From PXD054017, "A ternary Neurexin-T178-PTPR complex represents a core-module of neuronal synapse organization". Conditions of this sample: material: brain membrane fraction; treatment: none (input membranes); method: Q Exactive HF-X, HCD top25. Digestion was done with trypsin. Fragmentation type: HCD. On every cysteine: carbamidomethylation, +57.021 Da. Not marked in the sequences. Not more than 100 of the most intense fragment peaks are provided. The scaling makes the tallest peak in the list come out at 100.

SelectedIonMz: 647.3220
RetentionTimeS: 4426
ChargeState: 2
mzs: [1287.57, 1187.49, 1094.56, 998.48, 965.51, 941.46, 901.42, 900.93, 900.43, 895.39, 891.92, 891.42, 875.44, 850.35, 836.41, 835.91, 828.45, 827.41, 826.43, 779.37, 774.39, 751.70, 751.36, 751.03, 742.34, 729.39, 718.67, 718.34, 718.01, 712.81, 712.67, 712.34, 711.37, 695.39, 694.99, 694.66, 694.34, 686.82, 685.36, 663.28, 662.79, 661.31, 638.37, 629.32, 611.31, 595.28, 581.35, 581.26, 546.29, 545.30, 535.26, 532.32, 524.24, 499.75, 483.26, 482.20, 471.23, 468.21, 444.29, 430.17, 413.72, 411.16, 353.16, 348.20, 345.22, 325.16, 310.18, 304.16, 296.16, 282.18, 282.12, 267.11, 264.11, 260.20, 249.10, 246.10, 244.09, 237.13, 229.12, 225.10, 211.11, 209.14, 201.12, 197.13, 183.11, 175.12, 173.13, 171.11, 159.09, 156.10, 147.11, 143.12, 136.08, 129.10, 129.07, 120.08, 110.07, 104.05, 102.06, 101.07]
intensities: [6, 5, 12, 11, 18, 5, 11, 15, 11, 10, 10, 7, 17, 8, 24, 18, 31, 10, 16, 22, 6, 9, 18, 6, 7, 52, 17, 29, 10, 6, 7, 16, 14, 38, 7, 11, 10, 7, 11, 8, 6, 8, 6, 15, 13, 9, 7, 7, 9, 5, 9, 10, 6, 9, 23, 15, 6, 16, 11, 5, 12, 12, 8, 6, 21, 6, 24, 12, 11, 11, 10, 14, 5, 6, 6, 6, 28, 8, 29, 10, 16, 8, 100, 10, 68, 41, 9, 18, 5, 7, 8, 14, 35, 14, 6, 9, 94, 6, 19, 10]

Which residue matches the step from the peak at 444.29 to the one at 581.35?
Spacing 137.06 -> histidine (H), residue mass 137.06.

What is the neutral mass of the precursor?
M = (m/z − 1.00728) × 2 = 1292.629 Da.

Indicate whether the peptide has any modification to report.
Yes, record cyclisation to pyroglutamate on the N-terminus.

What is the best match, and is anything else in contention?
[Gln->pyro-Glu]-QIAGDMGGHVGIR
Posterior probability: 99%
Other contenders: -

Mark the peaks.
110.07 imm(H), 175.12 y1+, 695.39 y7+, 244.09 int. AGD, 345.22 y3+, 468.21 b5+, 826.43 y8+, 413.72 y8++, 444.29 y4+, 998.48 y10+, 296.16 b3+, 197.13 a2+, 101.07 imm(Q), 499.75 y10++, 535.26 y11++, 850.35 b9+, 581.35 y5+, 638.37 y6+, 348.20 y7++, 471.23 y9++, 104.05 imm(M), 941.46 y9+

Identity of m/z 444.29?
You are looking at y4+ at m/z 444.29, which corresponds to the last 4 residues (VGIR), charge 1+.

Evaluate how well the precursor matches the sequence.
Expected m/z 647.3221; deviation -0.1 ppm.

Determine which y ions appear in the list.
y1, y3, y4, y5, y6, y7, y8, y9, y10 and y11.

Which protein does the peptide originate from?
Transmembrane protein 132A (Tmem132a, Q922P8, Mus musculus), residues 791 to 803.